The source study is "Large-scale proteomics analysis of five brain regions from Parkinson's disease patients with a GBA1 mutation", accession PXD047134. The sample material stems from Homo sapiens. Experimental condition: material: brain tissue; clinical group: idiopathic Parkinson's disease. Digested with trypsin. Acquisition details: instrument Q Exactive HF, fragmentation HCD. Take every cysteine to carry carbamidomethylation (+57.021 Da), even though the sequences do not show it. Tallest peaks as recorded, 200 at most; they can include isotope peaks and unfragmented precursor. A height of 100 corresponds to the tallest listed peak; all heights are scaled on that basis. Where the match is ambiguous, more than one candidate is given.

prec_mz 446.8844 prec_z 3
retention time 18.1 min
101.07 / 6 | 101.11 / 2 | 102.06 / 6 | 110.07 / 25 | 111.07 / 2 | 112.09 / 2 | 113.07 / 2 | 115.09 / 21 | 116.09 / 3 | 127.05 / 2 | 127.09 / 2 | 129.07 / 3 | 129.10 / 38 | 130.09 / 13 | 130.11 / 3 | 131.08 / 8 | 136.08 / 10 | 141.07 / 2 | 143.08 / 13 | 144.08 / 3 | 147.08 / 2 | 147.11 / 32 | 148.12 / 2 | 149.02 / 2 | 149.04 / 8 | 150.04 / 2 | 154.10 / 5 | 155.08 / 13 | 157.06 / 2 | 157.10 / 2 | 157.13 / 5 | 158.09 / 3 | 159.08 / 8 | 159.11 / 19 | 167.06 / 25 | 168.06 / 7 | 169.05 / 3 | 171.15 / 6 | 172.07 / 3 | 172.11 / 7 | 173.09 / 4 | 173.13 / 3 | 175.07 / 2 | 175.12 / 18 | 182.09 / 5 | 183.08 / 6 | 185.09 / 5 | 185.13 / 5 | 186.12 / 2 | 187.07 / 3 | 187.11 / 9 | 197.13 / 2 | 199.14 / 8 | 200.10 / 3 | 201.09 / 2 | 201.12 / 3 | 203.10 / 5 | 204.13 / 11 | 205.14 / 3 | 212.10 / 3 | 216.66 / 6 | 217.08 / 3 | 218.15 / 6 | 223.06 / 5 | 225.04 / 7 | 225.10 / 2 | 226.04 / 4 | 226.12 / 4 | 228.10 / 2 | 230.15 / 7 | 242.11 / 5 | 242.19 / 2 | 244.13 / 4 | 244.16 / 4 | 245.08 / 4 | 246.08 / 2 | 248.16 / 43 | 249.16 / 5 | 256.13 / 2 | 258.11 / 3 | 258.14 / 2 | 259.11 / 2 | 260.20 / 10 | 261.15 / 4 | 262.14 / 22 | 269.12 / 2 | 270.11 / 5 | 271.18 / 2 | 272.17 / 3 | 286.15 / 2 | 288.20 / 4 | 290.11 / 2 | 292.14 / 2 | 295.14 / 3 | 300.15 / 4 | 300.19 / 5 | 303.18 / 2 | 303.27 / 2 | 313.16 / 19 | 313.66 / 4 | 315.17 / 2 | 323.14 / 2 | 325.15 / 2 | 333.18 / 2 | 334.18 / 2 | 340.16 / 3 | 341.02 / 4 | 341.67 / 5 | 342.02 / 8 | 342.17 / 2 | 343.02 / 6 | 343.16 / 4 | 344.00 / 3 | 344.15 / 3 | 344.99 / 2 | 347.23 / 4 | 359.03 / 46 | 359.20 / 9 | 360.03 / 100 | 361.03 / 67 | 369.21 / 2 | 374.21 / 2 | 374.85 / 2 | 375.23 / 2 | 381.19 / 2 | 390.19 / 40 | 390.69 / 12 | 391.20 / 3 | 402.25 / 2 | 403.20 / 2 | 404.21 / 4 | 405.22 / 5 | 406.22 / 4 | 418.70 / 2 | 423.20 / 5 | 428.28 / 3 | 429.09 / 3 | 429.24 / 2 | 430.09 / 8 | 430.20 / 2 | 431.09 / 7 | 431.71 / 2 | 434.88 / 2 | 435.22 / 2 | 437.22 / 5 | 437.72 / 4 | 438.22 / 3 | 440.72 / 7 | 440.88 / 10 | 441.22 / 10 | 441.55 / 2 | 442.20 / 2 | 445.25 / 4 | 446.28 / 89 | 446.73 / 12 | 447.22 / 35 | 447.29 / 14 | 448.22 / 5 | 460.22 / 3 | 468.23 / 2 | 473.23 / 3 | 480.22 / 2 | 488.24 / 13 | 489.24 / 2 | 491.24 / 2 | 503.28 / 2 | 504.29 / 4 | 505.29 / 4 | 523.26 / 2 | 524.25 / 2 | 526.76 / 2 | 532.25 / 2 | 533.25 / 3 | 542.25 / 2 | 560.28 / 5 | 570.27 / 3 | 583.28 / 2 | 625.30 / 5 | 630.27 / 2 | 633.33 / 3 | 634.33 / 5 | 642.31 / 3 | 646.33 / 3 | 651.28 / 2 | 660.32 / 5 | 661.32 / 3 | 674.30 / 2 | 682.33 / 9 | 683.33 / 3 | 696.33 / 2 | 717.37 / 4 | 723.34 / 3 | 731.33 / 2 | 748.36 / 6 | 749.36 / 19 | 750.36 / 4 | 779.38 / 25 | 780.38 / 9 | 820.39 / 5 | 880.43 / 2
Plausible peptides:
  QASATTPGHESPR (0.99)
Cleavages seen: 11 of 12
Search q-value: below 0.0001
Protein: Protein bassoon (BSN, Q9UPA5)
Position in protein: 98-110
Protein's organism: Homo sapiens
Observed mass: 1337.631 Da
Stretches of unproven order: Q1-A2
Fragment ions: 390.19 (y(7)^2) | 779.38 (y(7)) | 110.07 (imm H) | 313.16 (y(5)^2) | 175.12 (y(1)) | 488.24 (y(4)) | 390.69 (y(7)^2+i) | 440.88 (precursor-H2O^3) | 441.22 (precursor-H2O^3+i) | 780.38 (y(7)+i) | 359.20 (y(3)) | 682.33 (y(6)) | 440.72 (y(8)^2) | 172.11 (a(2)) | 101.07 (a(1)) | 183.08 (b(2)-NH3) | 102.06 (imm E) | 270.11 (b(3)-NH3) | 625.30 (y(5)) | 341.67 (y(6)^2) | 182.09 (b(2)-H2O) | 313.66 (y(5)^2+i) | 300.15 (int(TTP)) | 200.10 (b(2)) | 272.17 (y(2)) | 340.16 (b(4)-H2O) | 391.20 (y(7)^2+2i) | 683.33 (y(6)+i) | 158.09 (y(1)-NH3) | 570.27 (y(11)^2) | 696.33 (b(8)-H2O) | 381.19 (y(7)-H2O^2) | 491.24 (y(9)^2) | 880.43 (y(8)) | 542.25 (b(6)-H2O) | 112.09 (imm R-NH3) | 441.55 (precursor-H2O^3+2i) | 526.76 (y(10)^2) | 342.17 (y(6)^2+i) | 269.12 (b(3)-H2O) | 292.14 (int(PGH)) | 256.13 (int(TPG)) | 111.07 (imm H+i) | 431.71 (y(8)-H2O^2)